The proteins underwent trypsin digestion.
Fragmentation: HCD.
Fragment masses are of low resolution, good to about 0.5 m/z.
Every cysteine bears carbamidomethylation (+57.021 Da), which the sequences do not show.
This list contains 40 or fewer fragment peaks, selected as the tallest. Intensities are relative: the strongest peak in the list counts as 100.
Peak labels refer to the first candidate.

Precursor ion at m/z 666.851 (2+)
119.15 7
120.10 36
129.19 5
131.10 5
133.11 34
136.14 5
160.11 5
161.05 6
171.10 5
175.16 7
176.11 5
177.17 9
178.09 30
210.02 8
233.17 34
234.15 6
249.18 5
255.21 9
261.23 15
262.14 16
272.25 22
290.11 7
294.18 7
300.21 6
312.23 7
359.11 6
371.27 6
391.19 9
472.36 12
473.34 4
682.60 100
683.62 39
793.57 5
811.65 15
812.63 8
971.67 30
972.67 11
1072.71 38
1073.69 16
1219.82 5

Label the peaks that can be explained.
175.16 -> y1 +R, 272.25 -> y2 +P, 371.27 -> y3 +V, 472.36 -> y4 +T, 682.60 -> y6 +PI, 811.65 -> y7 +E, 971.67 -> y8 +C, 1072.71 -> y9 +T, 1219.82 -> y10 +F, 261.23 -> b2 +LF, 255.21 -> y2-NH3, 793.57 -> y7-H2O, 233.17 -> a2, 120.10 -> imm. F, 473.34 -> y4+i, 683.62 -> y6+i, 812.63 -> y7+i, 972.67 -> y8+i, 1073.69 -> y9+i

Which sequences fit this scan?
1) LFTCEPITVPR 99%